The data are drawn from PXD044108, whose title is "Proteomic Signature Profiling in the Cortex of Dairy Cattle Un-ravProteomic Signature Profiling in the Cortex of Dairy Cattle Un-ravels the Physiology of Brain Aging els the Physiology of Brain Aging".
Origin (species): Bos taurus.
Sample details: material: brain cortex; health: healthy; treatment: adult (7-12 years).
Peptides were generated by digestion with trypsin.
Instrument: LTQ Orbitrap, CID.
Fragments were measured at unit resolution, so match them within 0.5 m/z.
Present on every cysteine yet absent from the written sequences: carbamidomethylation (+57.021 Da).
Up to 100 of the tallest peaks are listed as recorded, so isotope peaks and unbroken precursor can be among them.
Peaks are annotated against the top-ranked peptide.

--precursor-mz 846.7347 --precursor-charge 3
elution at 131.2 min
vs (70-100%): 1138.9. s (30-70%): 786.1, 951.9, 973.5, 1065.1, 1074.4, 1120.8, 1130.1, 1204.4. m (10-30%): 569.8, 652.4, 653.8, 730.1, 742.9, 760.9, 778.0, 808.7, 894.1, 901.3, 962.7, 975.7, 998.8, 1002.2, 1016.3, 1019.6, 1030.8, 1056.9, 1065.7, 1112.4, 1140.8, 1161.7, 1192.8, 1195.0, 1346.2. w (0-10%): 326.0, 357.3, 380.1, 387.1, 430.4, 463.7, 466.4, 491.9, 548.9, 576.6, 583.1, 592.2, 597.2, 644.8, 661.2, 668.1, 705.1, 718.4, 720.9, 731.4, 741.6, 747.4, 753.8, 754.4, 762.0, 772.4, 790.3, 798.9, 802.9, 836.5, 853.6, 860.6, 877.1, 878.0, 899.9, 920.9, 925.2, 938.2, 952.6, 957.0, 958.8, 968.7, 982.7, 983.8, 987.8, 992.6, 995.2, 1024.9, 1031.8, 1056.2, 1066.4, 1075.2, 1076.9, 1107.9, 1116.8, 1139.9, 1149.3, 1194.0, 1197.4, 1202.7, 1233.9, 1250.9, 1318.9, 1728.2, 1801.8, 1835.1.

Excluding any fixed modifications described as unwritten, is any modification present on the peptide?
No, none.

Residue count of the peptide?
Residues: 22.

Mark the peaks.
583.1 y4
982.7 y8
491.9 y8++
1192.8 y10
661.2 y11++
786.1 y13++
901.3 y15++
951.9 y16++
1002.2 y17++
1030.8 y18++
1074.4 y19++
1138.9 y20++
1204.4 y21++
1065.1 y19-H2O++
1195.0 y21-H2O++
1194.0 y10 isotope

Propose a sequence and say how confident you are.
MMESGTTMVSYQPLGDKVNFFR - 99%

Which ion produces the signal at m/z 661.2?
mz=661.2; ion=y11++; description=the last 11 residues (QPLGDKVNFFR), charge 2+

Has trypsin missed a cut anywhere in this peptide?
The chain stayed uncut after K17, which makes 1.

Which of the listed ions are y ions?
y4, y8, y10, y11, y13, y15, y16, y17, y18, y19, y20 and y21.

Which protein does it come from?
Glutamate decarboxylase 2 (GAD2, F1N6X2), residues 537 to 558.